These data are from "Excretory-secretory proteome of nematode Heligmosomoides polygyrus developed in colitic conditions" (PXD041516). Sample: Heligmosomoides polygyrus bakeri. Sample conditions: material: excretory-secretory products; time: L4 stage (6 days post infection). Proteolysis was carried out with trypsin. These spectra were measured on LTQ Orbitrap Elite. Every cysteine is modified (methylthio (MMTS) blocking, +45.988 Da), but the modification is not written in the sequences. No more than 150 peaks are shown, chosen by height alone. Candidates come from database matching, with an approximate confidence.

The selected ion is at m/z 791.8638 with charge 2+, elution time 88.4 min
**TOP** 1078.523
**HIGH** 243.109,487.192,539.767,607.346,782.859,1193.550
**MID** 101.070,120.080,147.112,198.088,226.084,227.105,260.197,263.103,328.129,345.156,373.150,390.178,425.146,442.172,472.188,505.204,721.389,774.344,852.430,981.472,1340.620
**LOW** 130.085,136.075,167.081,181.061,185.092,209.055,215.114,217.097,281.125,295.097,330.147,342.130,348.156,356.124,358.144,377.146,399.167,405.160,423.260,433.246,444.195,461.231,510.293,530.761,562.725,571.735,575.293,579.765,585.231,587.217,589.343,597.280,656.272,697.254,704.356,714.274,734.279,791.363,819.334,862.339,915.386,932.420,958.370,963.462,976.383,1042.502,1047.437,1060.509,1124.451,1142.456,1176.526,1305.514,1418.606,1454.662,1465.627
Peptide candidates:
1) QNFDPEMNPSYLK: 0.99
Molecular formula: C70H103N17O23S; Calculated monoisotopic mass: 1581.7133 Da; Matched intensity: 85%; Residues whose order the peaks leave open: none
Marked peaks: 101.070 = a1 | 120.080 = imm(F) | 130.085 = y1-NH3 | 136.075 = imm(Y) | 147.112 = y1 | 167.081 = int PS-H2O | 185.092 = int PS | 215.114 = a2 | 226.084 = b2-NH3 | 227.105 = int PE | 243.109 = b2 | 260.197 = y2 | 263.103 = int FD | 330.147 = int PSY-H2O | 342.130 = int DPE | 348.156 = int PSY | 358.144 = int PEM | 373.150 = b3-NH3 | 377.146 = int NFD | 390.178 = b3 | 423.260 = y3 | 472.188 = int PEMN | 487.192 = b4-H2O | 505.204 = b4 | 510.293 = y4 | 530.761 = y9-H2O²⁺ | 539.767 = y9²⁺ | 585.231 = b5-NH3 | 597.280 = y10²⁺ | 607.346 = y5 | 656.272 = int PEMNPS | 704.356 = y6-NH3 | 714.274 = b6-NH3 | 721.389 = y6 | 782.859 = p-H2O²⁺ | 852.430 = y7 | 862.339 = b7 | 958.370 = b8-H2O | 963.462 = y8-H2O | 976.383 = b8 | 981.472 = y8 | 1060.509 = y9-H2O | 1078.523 = y9 | 1142.456 = b10-H2O | 1176.526 = y10-NH3 | 1193.550 = y10 | 1305.514 = b11-H2O | 1340.620 = y11 | 1418.606 = b12-H2O | 1454.662 = y12